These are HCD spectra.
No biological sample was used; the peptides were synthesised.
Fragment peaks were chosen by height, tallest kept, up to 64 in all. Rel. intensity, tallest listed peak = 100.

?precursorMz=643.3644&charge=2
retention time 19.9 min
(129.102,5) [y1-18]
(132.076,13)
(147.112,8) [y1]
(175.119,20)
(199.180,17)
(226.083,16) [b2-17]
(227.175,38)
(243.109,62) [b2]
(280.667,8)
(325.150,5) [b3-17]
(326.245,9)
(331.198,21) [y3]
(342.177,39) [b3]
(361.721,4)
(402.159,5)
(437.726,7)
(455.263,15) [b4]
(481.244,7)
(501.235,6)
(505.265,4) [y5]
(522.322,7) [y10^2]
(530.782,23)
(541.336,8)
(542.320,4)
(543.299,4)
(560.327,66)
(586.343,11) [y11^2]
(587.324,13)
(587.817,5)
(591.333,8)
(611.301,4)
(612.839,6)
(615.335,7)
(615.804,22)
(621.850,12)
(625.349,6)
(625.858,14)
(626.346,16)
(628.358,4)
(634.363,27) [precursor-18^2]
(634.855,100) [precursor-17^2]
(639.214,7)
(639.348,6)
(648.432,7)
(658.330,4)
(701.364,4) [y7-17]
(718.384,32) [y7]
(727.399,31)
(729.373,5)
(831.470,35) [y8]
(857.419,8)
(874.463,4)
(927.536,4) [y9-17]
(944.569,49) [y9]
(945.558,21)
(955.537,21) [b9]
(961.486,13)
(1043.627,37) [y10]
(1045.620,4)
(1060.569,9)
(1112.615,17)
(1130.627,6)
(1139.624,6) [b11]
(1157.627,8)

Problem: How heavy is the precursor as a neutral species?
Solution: Take the m/z, subtract 1.00728, multiply what remains by 2, and you get 1284.714 Da.

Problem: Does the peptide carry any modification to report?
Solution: No modification to report.

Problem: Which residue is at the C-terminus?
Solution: It is lysine (K).

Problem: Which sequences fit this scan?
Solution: NQVLLGRSSPSK
Certainty: almost certain, 99%
Probable second peptide in the scan: ILVSGAADQTRR (2+, m/z 643.86): 175.119 y1, 227.175 b2, 326.245 b3, 541.336 b6, 560.327 y4, 727.399 b8, 961.486 y9, 1112.615 b11